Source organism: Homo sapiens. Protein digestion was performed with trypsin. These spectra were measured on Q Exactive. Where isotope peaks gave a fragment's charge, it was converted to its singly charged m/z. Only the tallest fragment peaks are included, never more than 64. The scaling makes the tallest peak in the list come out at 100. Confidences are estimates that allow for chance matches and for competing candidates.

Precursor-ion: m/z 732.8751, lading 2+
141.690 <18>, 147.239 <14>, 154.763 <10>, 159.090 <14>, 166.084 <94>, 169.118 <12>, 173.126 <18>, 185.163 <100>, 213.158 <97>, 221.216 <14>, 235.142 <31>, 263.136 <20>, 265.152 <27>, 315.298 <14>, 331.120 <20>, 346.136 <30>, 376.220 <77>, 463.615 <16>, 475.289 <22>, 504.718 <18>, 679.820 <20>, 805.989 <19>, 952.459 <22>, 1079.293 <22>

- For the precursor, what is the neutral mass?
  Computed: 1463.736 Da. Method: (m/z − 1.00728) × 2.

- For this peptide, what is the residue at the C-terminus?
  Phenylalanine, symbol F.

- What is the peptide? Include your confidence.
  LVYVFSQDFTVF
Estimated confidence: firm, 99%

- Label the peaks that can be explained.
  166.084 (y1+) | 265.152 (y2+) | 213.158 (b2+) | 376.220 (b3+) | 475.289 (b4+) | 952.459 (b8+) | 185.163 (a2+) | 235.142 (internal VY-CO) | 263.136 (internal VY) | 331.120 (internal SQD)

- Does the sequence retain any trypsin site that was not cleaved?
  Missed cleavages: none.

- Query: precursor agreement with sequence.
  The error is +1.4 ppm, given a calculated m/z of 732.8741.

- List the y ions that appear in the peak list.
  y1 and y2.